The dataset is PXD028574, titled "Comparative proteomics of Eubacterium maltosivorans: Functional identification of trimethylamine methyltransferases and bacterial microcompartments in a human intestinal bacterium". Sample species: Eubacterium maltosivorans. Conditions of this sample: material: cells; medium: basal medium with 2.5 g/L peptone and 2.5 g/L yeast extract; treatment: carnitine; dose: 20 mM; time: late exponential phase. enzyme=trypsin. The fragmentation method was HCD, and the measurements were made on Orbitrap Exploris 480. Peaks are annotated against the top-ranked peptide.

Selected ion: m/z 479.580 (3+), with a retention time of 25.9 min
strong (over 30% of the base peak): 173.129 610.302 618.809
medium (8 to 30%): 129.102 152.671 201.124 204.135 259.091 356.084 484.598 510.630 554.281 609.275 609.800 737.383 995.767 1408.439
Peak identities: 204.14 y2+ | 737.38 y6+ | 618.81 y10++ | 201.12 b2+ | 129.10 y1-H2O+ | 609.80 y10-H2O++ | 610.30 y10-NH3++ | 173.13 a2+ | 259.09 EE internal
Peptide candidates: {"SLEEIQKEFEGK": "90%"}
Elemental formula: C63H101N15O23
Theoretical neutral mass: 1435.7195 Da
Explained intensity: 67%
Cleavages seen: 3 of 11
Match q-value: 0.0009
From protein: Tryptophan--tRNA ligase (trpS, A0A4V1GMD9)
Protein positions: 258-269
Protein's organism: Eubacterium maltosivorans
Measured neutral mass: 1435.718 Da
Order not fixed by the main ion series: S1-L2, E3-Q6, K7-E10, G11-K12